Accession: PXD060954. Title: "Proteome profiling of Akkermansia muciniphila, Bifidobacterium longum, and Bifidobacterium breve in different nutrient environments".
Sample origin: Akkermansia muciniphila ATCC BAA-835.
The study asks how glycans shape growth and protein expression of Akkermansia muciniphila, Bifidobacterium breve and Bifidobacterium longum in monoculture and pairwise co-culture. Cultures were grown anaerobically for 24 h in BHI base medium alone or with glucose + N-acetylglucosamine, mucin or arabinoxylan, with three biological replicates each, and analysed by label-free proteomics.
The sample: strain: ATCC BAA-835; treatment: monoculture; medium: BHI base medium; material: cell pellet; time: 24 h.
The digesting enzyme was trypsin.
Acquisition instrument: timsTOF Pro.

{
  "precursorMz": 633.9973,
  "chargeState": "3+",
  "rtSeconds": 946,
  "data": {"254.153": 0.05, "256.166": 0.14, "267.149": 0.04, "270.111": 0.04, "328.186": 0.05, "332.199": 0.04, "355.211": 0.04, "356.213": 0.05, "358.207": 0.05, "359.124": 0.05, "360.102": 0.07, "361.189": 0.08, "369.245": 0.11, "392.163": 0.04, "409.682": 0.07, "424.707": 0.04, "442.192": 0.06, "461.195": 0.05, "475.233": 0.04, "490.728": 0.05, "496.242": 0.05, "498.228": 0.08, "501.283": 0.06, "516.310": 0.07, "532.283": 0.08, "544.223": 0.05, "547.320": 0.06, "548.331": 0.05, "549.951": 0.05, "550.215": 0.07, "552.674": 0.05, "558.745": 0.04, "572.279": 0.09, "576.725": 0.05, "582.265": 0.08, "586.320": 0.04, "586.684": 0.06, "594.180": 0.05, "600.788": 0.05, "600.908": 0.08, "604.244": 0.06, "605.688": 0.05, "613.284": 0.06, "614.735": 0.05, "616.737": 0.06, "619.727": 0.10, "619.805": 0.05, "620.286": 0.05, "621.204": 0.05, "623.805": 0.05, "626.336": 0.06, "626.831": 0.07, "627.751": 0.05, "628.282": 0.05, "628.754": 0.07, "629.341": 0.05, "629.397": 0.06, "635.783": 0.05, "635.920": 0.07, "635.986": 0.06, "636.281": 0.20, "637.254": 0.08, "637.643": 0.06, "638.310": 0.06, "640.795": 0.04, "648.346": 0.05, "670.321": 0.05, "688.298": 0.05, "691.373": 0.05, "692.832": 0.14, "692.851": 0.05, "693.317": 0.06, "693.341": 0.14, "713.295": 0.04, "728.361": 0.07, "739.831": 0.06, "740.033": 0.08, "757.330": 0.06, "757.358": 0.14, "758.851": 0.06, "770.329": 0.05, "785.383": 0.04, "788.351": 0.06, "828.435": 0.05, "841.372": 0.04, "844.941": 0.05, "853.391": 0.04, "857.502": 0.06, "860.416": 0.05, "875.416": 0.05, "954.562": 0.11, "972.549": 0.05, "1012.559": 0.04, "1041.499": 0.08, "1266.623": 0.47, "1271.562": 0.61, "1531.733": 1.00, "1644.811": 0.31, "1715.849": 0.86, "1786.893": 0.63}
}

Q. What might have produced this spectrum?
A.
1) IAAIFLETADNEKEHAK (98%)

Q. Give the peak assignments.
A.
256.17	b3
355.21	y3
369.25	b4
516.31	b5
629.40	b6
636.28	y11++
692.83	y12++
757.36	y13-H2O++
1041.50	y9
1271.56	y11
1531.73	y13
1644.81	y14
1715.85	y15
1786.89	y16